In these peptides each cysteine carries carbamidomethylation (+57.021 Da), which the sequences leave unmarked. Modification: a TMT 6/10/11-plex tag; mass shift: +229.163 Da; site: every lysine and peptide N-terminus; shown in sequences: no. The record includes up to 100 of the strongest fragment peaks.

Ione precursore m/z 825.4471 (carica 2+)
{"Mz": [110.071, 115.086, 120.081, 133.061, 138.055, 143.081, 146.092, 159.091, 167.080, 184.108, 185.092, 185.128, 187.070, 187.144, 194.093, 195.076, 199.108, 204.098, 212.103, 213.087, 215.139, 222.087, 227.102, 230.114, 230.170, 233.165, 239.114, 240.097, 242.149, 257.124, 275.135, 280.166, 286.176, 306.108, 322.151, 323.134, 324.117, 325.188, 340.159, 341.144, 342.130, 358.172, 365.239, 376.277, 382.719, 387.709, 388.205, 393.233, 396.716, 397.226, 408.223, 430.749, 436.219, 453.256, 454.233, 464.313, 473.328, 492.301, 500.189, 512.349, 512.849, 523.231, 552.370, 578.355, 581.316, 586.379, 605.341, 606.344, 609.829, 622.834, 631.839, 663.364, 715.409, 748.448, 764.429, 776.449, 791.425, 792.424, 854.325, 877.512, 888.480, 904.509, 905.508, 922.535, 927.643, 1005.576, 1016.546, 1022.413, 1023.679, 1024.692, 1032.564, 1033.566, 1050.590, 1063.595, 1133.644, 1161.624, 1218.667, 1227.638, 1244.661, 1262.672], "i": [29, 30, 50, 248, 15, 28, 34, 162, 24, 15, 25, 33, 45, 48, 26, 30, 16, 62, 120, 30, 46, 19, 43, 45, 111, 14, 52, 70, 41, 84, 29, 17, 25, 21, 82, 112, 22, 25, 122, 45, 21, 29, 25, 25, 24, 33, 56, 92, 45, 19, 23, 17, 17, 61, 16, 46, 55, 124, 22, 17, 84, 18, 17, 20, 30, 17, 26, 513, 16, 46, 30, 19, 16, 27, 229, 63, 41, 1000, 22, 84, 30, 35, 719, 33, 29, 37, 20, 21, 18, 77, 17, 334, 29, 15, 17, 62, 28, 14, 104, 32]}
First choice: YVNWIQQTIAAN
Estimated confidence: secure, 99%
Runners-up: none found
Modified residues: only the fixed ones
Molecular formula: C73[13C]4H117N18[15N]O21
Calculated mass: 1648.8776 Da
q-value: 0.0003
Protein's organism: Sus scrofa
Observed mass: 1648.880 Da
Peptide ends: one end was not made by the enzyme
Order not fixed by the main ion series: none
Fragment annotation:
internal AA-28 115.086
y1 133.061
internal AA 143.081
immonium W 159.091
internal IA 185.128
y2-17 187.070
internal TI-28 187.144
y2 204.098
internal QT-18 212.103
internal TI 215.139
internal QT 230.114
intact tag 230.170
internal IQ 242.149
y3-18 257.124
y3 275.135
internal TIA 286.176
internal QQT-18 340.159
internal QQT 358.172
a1 365.239
b1 393.233
b2 492.301
a3 578.355
b3 606.344
a4 764.429
b4 792.424
a5 877.512
b5-17 888.480
b5 905.508
a6 1005.576
b6-17 1016.546
b6 1033.566
b7 1161.624
b8-18 1244.661
b8 1262.672

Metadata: Species of origin: Homo sapiens. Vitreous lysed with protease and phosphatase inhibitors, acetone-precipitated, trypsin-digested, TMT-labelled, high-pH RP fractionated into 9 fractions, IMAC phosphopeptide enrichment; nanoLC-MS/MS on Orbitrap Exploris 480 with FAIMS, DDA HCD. Sample details: material: vitreous humor. The proteins underwent trypsin digestion. The instrument was Orbitrap Exploris 480, and the fragmentation method was HCD.